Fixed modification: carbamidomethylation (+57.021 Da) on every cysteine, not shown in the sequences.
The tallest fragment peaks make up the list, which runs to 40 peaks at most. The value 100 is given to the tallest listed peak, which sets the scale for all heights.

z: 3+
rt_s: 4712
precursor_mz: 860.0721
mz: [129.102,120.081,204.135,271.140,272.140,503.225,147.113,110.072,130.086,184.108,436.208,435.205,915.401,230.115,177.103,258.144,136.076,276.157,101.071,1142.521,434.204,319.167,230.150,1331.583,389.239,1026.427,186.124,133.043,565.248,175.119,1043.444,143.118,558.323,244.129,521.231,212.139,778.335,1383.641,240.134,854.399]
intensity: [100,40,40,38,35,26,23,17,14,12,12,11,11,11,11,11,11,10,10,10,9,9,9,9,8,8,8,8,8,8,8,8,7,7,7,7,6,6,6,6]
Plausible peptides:
1. KTQTVCNFTDGALVQHQEW[Oxidation]DGK [0.90]
PTMs: oxidation on W19; Precursor error: +1.0 ppm; Matched intensity: 65%; Bond coverage: 11 of 21; Protein: Fatty acid-binding protein 5 (FABP5, Q01469); Residues: 82-103; Residues the ladder does not order: K1-T2, Q3-V5, C6-D10, G11-L13, Q17-E18
Assigned peaks: 129.102: y1-H2O, 120.081: imm F, 204.135: y2, 503.225: y4-H2O, 147.113: y1, 110.072: imm H, 130.086: y1-NH3, 915.401: y7, 230.115: int. TQ, 101.071: imm Q, 1142.521: y9, 319.167: y3, 230.150: b2, 1026.427: y8-NH3, 186.124: y2-H2O, 133.043: imm C(cam), 1043.444: y8, 558.323: b5, 521.231: y4, 212.139: b2-H2O, 778.335: y6, 1383.641: y12, 854.399: parent-NH3^3+

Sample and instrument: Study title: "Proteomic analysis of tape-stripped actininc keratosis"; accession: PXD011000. Sample: Homo sapiens. Experimental condition: material: skin stratum corneum (tape strip); clinical group: actinic keratosis lesion. The digesting enzyme was trypsin. Instrument: Q Exactive (fragmentation by HCD).